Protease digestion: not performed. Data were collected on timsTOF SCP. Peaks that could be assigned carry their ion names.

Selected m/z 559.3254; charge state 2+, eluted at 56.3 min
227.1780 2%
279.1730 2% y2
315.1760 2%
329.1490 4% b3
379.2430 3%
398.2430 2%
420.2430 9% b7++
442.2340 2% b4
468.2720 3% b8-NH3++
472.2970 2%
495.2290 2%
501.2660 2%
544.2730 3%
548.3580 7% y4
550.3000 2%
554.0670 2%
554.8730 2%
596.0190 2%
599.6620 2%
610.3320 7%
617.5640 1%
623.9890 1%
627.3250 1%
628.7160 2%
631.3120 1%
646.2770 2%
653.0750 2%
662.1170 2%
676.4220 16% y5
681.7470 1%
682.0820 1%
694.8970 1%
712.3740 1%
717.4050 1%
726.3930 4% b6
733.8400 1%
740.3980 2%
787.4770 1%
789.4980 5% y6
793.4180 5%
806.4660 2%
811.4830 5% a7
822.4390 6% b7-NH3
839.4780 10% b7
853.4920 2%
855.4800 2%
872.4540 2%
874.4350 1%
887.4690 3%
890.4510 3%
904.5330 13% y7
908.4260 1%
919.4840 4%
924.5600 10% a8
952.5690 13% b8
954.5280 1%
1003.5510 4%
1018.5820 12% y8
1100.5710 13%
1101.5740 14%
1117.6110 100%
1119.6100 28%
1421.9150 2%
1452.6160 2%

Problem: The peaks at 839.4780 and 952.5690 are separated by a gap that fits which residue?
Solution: The two peaks differ by 113.0910; this matches leucine or isoleucine (L/I), residue mass 113.0841.

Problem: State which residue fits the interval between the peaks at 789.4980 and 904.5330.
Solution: Gap: 115.0350 | Match: aspartate (D) | Residue mass: 115.0269

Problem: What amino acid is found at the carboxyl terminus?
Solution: Phenylalanine (F).

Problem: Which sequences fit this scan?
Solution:
1. VNDIQRLLF: 0.99

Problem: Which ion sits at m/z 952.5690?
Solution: Peak m/z 952.5690 -> b8: the first 8 residues (VNDIQRLL), charge 1+.